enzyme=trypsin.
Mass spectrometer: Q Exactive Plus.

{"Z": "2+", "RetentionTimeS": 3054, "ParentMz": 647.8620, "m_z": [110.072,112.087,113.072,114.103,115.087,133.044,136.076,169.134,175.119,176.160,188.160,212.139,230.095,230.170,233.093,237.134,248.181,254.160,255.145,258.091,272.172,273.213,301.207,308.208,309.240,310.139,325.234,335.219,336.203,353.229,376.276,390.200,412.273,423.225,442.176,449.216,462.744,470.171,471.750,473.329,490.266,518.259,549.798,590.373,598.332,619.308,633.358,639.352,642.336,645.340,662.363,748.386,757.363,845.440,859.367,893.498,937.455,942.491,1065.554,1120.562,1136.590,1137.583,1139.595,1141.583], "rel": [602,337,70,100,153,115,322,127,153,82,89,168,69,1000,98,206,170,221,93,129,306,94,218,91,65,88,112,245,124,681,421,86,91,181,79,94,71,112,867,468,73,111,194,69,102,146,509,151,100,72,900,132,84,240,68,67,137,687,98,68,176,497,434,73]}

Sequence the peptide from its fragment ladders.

Converting the precursor at m/z 647.8620 (2+) to neutral mass gives 1293.709 Da.

y series read C-terminus first; origin at water plus a proton (19.018):
y1 376.276: +357.258 = K(+229.16)
y2 473.329: +97.053 = P
y3 633.358: +160.029 = C(+57.02)
y4 748.386: +115.028 = D
y5 845.440: +97.054 = P
y6 942.491: +97.051 = P
MH+ minus the last y ion: 352.23 = residues left unassigned

Reading from the N-terminal end, the b series starts at a proton (1.007):
b? 353.229: +352.222 = residues left unassigned
b? 662.363: +309.134 = residues left unassigned
Difference between MH+ less water and the last b ion: 614.34 = residues left unassigned

Combined: {352.222}PPDC[Carbamidomethyl]PK[TMT6plex]. These steps give only the mass of each gap.

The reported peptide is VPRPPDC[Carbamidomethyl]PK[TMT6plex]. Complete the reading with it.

The gap of 352.222 is VPR, calculated 352.222.
Peptide mass: 1293.707 Da (calculated).

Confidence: confident
Marked peaks: 112.087 = immonium R-17, 133.044 = immonium C(cam), 169.134 = a2, 230.095 = int. C[Carbamidomethyl]P-28, 230.170 = intact tag, 254.160 = int. PR, 258.091 = int. C[Carbamidomethyl]P, 310.139 = int. PPD, 325.234 = a3, 335.219 = b3-18, 336.203 = b3-17, 353.229 = b3, 376.276 = y1, 423.225 = y5(2+), 462.744 = y6-18(2+), 470.171 = int. PPDC[Carbamidomethyl], 471.750 = y6(2+), 473.329 = y2, 549.798 = y7(2+), 598.332 = y8(2+), 633.358 = y3, 639.352 = prec-17(2+), 645.340 = b6-17, 662.363 = b6, 748.386 = y4, 845.440 = y5, 942.491 = y6